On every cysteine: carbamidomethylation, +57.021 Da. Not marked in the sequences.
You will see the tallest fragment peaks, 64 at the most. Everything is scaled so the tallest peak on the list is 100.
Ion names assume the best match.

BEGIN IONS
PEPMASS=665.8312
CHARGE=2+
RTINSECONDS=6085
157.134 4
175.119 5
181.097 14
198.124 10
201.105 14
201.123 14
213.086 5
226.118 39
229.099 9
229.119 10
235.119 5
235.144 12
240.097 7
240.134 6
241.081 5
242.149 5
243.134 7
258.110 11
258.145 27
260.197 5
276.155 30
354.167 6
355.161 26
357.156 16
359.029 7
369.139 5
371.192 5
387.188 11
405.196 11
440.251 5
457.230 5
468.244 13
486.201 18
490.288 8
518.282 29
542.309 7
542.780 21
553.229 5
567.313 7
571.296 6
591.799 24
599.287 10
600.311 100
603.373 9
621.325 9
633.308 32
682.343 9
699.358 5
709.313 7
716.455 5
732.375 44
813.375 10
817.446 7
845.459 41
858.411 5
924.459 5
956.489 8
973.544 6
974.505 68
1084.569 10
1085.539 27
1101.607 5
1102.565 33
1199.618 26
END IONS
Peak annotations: int. PQ-CO 198.124, a2 201.105, int. DL-CO 201.123, int. PQ 226.118, b2 229.099, int. DL 229.119, int. QE-H2O 240.097, int. EI 243.134, int. QE 258.110, y2-H2O 258.145, y2 276.155, int. PQE 355.161, b3 357.156, int. QEI 371.192, y3-H2O 387.188, y3 405.196, int. EIVD 457.230, int. PQEI 468.244, b4 486.201, y4 518.282, y9-H2O²⁺ 542.780, int. PQEIV 567.313, y10-NH3²⁺ 591.799, b5 599.287, y10²⁺ 600.311, y5 633.308, int. PQEIVD 682.343, y6 732.375, b7 813.375, y7 845.459, y8-H2O 956.489, y8 974.505, y9-NH3 1085.539, y9 1102.565, y10 1199.618
Sequences that fit: {"MPQEIVDLEEK": "99%"}
Mods: none; Bond coverage: 9 of 10; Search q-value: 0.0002; Species: Aquifex aeolicus; Measured neutral mass: 1329.648 Da; Cleavage: one end was not made by the enzyme

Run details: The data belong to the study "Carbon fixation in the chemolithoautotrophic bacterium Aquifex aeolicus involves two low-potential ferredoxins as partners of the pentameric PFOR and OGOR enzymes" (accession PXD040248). Taxon: Aquifex aeolicus. Recorded for this sample: strain: VF5; material: cells; medium: SME mineral medium with thiosulfate under H2/CO2; time: late exponential phase; extract: total protein extract (5% SDS), S-Trap digestion. The protein sample was treated with trypsin for digestion. The fragmentation method was HCD, and the measurements were made on Q Exactive.